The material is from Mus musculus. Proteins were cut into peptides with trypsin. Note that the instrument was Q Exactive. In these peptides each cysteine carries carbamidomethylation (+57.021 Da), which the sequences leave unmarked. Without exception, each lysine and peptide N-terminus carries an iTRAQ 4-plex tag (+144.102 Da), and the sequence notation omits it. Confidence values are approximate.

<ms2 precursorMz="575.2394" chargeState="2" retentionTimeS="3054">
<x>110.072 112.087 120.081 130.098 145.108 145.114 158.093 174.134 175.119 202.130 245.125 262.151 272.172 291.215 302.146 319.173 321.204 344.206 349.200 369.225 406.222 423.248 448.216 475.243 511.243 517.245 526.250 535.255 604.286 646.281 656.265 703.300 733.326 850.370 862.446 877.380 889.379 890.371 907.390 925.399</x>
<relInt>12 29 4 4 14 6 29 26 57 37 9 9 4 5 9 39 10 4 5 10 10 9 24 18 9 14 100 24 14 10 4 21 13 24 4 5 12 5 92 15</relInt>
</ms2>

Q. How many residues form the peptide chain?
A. Peptide length = 9 residues.

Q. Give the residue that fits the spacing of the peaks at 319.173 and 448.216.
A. gap=129.043; residue=glutamate (E); residue mass=129.043

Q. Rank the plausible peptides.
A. {"GFGS[+79.9663]EEGSR": "99%"}

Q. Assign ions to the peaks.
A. 112.087 [R-NH3 immonium], 120.081 [F immonium], 145.108 [intact tag], 158.093 [y1-NH3], 174.134 [a1], 175.119 [y1], 202.130 [b1], 245.125 [y2-NH3], 262.151 [y2], 302.146 [y3-NH3], 319.173 [y3], 321.204 [a2], 349.200 [b2], 406.222 [b3], 448.216 [y4], 475.243 [b4-H3PO4], 526.250 [prec-H3PO4 2+], 604.286 [b5-H3PO4], 646.281 [y6-H3PO4], 703.300 [y7-H3PO4], 733.326 [b6-H3PO4], 850.370 [y8-H3PO4], 877.380 [b8-H3PO4]

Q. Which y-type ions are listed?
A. y1, y2, y3 and y4.

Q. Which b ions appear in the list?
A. b1, b2 and b3.